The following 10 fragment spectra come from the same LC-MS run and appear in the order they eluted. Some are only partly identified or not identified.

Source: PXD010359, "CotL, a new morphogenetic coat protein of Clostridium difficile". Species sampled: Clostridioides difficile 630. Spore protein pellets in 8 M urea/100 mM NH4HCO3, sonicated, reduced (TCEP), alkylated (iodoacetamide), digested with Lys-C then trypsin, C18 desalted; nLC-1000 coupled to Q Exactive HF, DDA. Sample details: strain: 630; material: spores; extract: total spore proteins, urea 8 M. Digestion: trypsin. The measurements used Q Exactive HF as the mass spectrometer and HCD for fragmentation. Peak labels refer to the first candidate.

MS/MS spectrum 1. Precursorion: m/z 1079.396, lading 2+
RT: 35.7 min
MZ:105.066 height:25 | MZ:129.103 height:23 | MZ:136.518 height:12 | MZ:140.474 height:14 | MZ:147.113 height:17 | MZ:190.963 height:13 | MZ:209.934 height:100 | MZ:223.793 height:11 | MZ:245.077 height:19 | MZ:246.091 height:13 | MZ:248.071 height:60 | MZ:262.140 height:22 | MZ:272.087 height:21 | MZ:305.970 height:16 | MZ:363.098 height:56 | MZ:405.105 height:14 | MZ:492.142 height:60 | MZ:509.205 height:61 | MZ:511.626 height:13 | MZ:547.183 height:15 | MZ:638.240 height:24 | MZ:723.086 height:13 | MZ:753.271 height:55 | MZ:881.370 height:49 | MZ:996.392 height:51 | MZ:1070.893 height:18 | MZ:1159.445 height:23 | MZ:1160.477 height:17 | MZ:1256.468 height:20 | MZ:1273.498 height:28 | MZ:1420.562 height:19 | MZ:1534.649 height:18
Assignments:
509.205	y4
248.071	b2
492.142	b4
363.098	b3
753.271	y6
996.392	y8
881.370	y7
1273.498	y10
638.240	y5
129.103	y1-H2O
1159.445	y9
262.140	y2
1256.468	y10-NH3
245.077	internal-DE
1420.562	y11
147.113	y1
405.105	internal-C[+57.0215]DE
246.091	internal-MN
Sequences that fit:
  SC[+57.0215]DEMNFNYDKDESC[+57.0215]DK picked at isotope +1	98%
Explained intensity: 67%
Bonds covered: 13 of 16
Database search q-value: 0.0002

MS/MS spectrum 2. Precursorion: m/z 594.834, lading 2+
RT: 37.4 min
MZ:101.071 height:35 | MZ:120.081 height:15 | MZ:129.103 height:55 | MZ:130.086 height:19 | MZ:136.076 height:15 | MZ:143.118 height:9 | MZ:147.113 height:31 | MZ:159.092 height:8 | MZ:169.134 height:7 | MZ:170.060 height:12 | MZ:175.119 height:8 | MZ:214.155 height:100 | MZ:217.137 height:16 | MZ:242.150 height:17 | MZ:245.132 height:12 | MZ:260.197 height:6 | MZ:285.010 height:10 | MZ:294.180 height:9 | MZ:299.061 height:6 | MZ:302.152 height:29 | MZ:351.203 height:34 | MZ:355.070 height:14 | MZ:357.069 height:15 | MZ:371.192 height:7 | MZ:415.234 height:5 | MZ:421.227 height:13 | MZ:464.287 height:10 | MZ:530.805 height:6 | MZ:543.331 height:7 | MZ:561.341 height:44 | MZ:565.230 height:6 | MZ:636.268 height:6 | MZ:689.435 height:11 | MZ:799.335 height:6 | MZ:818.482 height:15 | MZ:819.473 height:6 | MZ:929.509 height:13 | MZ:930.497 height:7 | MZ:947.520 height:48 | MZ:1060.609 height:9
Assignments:
214.155	a2
129.103	y1-H2O
947.520	y8
561.341	y5
101.071	a1
147.113	y1
302.152	internal-PGF
130.086	y1-NH3
242.150	b2
120.081	imm(F)
818.482	y7
929.509	y8-H2O
689.435	y6
464.287	y4
1060.609	y9
371.192	b3
930.497	y8-NH3
530.805	y9++
260.197	y2
415.234	internal-PGFI
Sequences that fit:
  [+57.0215]-ALEEKPGFIK	85%
Explained intensity: 69%
Bonds covered: 8 of 9
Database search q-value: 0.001

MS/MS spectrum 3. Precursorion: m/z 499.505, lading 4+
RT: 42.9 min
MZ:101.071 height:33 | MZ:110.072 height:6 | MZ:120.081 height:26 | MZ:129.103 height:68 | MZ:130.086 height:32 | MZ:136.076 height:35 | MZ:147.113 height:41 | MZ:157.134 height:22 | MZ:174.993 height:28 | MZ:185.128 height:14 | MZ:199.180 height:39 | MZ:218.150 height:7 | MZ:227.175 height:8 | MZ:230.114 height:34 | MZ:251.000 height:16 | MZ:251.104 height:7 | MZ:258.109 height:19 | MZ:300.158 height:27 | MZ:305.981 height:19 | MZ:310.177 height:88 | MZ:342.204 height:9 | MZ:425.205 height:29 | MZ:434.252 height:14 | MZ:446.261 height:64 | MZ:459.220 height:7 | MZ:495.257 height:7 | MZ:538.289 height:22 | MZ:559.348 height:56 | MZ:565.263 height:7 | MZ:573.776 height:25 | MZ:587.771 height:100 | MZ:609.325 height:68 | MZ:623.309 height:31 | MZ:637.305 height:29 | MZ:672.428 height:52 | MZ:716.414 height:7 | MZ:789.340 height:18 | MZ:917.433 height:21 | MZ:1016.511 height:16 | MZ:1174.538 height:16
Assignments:
587.771	b10++
310.177	y2
129.103	y1-H2O
609.325	y5
147.113	y1
136.076	imm(Y)
230.114	a2
101.071	a1
130.086	y1-NH3
637.305	b11++
425.205	y3
300.158	internal-ALD
538.289	y4
157.134	internal-IA-CO
258.109	b2
1174.538	b10
185.128	internal-IA
342.204	internal-EVI
Sequences that fit:
  [+57.0215]-AEKDETRTGEVIALDYK	65%
  AE[+57.0215]KDETRTGEVIALDYK	5%
The site of the modification is ambiguous.

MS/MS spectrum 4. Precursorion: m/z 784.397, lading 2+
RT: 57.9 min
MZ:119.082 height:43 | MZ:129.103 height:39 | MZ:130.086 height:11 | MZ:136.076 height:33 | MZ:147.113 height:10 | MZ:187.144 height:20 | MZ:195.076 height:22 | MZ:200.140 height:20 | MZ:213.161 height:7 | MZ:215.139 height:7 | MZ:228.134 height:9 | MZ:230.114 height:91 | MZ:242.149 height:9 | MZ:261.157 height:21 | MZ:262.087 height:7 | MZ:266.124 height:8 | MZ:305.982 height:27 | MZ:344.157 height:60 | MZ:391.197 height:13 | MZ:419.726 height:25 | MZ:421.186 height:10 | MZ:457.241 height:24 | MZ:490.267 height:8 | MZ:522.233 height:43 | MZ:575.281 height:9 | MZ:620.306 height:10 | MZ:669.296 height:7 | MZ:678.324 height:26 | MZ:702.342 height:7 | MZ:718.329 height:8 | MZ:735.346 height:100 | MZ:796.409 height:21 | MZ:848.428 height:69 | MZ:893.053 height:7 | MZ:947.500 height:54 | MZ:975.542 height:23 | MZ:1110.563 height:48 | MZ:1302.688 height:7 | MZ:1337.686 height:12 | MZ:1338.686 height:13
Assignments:
735.346	y7
230.114	b2
848.428	y8
344.157	b3
947.500	y9
1110.563	y10
522.233	y4
129.103	y1-H2O
136.076	imm(Y)
678.324	y6
457.241	b4
261.157	y2
200.140	internal-NL-CO
391.197	internal-NLY
1338.686	y12 isotope
1337.686	y12
130.086	y1-NH3
620.306	b5
421.186	y3
147.113	y1
228.134	internal-NL
718.329	y7-NH3
490.267	internal-NLYV
262.087	internal-TC[+57.0215]
702.342	b6-NH3
213.161	internal-VI
Sequences that fit:
  TQNLYVIGGVTC[+57.0215]NK picked at isotope +1	90%
Explained intensity: 76%
Bonds covered: 11 of 13
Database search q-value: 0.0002

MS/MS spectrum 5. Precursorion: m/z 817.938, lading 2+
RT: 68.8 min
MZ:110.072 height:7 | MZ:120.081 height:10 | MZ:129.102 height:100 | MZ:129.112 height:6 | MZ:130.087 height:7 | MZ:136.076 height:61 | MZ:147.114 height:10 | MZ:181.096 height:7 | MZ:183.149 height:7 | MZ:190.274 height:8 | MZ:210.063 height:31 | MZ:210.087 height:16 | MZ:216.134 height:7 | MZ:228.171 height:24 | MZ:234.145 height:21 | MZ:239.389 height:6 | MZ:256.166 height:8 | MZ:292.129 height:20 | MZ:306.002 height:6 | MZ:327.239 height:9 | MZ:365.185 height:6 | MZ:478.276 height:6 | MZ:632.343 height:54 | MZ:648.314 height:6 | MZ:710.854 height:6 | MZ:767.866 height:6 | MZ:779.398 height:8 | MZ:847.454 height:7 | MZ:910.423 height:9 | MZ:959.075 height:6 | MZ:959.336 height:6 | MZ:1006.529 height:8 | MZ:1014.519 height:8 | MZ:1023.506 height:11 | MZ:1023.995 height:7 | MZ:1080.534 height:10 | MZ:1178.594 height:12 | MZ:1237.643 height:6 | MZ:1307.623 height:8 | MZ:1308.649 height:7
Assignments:
129.102	y1-H2O
632.343	y6
228.171	b2
234.145	y2
1178.594	y12
120.081	imm(F)
147.114	y1
327.239	b3
779.398	y7
1006.529	y10
1307.623	y13
130.087	y1-NH3
216.134	y2-H2O
478.276	y4
365.185	y3
Sequences that fit:
  VKVEGN[+0.9840]GGIFPGIMSK picked at isotope +1	90%
Explained intensity: 51%
Bonds covered: 10 of 15

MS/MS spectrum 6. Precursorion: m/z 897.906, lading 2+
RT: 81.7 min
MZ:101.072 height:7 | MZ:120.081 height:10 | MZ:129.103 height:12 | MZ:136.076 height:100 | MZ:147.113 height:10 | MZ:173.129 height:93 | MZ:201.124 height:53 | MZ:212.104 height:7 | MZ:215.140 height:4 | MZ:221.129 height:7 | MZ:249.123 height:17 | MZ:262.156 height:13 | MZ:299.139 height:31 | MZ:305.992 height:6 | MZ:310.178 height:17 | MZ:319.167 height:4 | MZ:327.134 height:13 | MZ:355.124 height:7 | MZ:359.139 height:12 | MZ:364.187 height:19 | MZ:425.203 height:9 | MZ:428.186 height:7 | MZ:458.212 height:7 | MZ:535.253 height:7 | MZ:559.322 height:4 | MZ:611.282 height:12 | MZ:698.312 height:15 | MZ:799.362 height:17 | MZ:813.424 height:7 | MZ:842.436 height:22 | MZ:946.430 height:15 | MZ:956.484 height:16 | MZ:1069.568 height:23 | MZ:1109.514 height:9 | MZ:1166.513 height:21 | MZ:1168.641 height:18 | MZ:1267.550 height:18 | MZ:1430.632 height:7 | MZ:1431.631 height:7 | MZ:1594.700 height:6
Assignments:
136.076	imm(Y)
173.129	a2
201.124	b2
299.139	internal-YY-CO
1166.513	y9
364.187	b3
249.123	internal-FT
310.178	y2
799.362	y6
698.312	y5
946.430	y7
327.134	internal-YY
611.282	y4
129.103	y1-H2O
120.081	imm(F)
147.113	y1
425.203	y3
221.129	internal-FT-CO
1431.631	y11 isotope
1430.632	y11
Sequences that fit:
  TVYYTGYFTSWDYK picked at isotope +1	99%
Explained intensity: 70%
Bonds covered: 10 of 13
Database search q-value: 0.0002

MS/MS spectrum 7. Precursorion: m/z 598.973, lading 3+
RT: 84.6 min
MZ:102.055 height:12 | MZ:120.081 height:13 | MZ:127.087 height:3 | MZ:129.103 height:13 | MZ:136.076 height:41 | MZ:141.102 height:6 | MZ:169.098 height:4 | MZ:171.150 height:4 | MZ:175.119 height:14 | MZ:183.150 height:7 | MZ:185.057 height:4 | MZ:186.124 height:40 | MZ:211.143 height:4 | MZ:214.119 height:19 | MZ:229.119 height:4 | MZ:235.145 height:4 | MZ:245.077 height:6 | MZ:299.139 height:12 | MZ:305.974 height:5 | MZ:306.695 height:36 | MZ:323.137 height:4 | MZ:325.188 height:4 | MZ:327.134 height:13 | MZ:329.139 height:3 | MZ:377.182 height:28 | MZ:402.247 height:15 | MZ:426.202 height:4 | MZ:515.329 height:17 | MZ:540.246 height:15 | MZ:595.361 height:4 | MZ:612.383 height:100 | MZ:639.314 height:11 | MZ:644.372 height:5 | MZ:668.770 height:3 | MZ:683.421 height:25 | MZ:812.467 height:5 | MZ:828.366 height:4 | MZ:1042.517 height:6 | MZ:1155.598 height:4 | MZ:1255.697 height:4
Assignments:
612.383	y5
136.076	imm(Y)
186.124	a2
306.695	y5++
377.182	b3
683.421	y6
214.119	b2
515.329	y4
540.246	b4
402.247	y3
175.119	y1
327.134	internal-YY
299.139	internal-YY-CO
102.055	imm(E)
639.314	b5
183.150	internal-PL-CO
245.077	internal-DE
1042.517	y9
141.102	internal-AP-CO
812.467	y7
426.202	internal-VYY
1155.598	y10
325.188	internal-PLN
595.361	y5-NH3
169.098	internal-AP
229.119	internal-LD
211.143	internal-PL
Sequences that fit:
  NVYYVLDDEAPLNLR picked at isotope +1	99%
Explained intensity: 87%
Bonds covered: 11 of 14
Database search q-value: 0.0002

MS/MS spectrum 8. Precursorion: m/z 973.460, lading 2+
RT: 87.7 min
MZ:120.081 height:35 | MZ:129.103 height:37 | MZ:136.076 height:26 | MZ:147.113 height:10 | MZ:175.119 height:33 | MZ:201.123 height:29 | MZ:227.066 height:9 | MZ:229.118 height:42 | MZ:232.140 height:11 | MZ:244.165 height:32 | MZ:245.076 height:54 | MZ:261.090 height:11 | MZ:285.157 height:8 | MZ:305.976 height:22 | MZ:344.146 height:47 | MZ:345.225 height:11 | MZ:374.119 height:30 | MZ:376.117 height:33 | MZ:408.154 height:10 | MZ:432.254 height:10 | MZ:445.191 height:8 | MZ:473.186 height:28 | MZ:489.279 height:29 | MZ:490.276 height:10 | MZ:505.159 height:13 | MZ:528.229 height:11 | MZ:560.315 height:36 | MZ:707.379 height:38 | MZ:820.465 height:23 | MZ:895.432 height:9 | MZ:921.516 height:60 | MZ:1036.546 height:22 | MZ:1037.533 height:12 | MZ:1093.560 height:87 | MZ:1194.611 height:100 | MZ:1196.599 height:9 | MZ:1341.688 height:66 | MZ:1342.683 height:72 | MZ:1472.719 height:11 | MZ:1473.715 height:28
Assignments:
1194.611	y12
1093.560	y11
1342.683	y13 isotope
1341.688	y13
921.516	y9
245.076	internal-ED
344.146	b3
229.118	b2
707.379	y7
560.315	y6
120.081	imm(F)
376.117	internal-DEM
175.119	y1
374.119	internal-EDE
489.279	y5
201.123	a2
1473.715	y14 isotope
473.186	b4
820.465	y8
1036.546	y10
505.159	internal-EDEM
232.140	y2
261.090	internal-EM
1472.719	y14
345.225	y3
432.254	y4
227.066	internal-ED-H2O
445.191	a4
Sequences that fit:
  VEDEMFTGDTLFAGSIGR picked at isotope +1	99%
Explained intensity: 83%
Bonds covered: 16 of 17
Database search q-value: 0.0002

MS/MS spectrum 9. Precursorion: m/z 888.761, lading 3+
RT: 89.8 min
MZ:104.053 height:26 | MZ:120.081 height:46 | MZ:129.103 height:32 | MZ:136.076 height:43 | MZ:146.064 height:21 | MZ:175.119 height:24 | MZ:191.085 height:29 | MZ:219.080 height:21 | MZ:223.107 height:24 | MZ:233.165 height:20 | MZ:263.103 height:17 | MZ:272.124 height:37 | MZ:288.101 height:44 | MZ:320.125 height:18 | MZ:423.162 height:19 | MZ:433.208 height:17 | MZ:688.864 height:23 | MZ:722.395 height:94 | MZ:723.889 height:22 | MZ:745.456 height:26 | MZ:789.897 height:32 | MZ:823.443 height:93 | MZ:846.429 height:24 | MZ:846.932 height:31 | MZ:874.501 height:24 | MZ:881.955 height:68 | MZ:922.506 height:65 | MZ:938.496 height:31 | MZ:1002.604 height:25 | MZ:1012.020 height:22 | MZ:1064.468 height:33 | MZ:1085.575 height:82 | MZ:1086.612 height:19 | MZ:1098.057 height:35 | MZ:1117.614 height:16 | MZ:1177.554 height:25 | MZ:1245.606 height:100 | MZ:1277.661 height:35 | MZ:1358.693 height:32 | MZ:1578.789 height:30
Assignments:
881.955	y16++
120.081	imm(F)
288.101	b3-H2O
136.076	imm(Y)
1277.661	y11
1098.057	y20++
789.897	y14++
938.496	y17++
846.932	y15++ isotope
1578.789	y14
191.085	a2
745.456	y7
104.053	imm(M)
1002.604	y9
175.119	y1
846.429	y15++
874.501	y8
688.864	y12++
1012.020	y18++
219.080	b2
320.125	internal-GDF
263.103	internal-DF
433.208	internal-GDFI
1117.614	y10
Sequences that fit:
  MSSYGDFIALSDVC[+57.0215]DKETATIIAR picked at isotope +1	99%
Explained intensity: 50%
Bonds covered: 14 of 23
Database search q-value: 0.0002

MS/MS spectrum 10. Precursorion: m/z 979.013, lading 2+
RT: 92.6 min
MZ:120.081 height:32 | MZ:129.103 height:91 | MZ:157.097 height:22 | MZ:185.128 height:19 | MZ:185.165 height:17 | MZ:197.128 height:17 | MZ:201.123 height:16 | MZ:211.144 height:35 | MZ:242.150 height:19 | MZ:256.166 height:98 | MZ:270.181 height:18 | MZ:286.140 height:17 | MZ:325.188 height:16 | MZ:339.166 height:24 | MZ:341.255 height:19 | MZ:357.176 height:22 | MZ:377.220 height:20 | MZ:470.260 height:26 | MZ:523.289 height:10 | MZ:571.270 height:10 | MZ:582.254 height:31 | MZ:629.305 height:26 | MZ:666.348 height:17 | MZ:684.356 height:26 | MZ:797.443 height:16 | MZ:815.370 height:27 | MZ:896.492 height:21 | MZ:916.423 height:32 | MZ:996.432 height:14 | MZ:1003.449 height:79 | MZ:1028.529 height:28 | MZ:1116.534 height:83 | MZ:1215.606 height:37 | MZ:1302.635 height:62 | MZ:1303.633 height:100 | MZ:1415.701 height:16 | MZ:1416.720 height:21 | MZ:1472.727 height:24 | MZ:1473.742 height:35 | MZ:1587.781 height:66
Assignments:
1303.633	y12 isotope
256.166	b3
129.103	a2
1116.534	y10
1003.449	y9
1587.781	y15
1302.635	y12
1215.606	y11
1473.742	b15-NH3
120.081	imm(F)
916.423	y8
815.370	y7
629.305	y5
1472.727	y14
157.097	b2
270.181	internal-GVI
286.140	internal-IN[+0.9840]G
201.123	internal-LS
523.289	b6-H2O
Sequences that fit:
  VGVIN[+0.9840]GLSVLSTGEYSFGR picked at isotope +1	90%
Explained intensity: 67%
Bonds covered: 11 of 18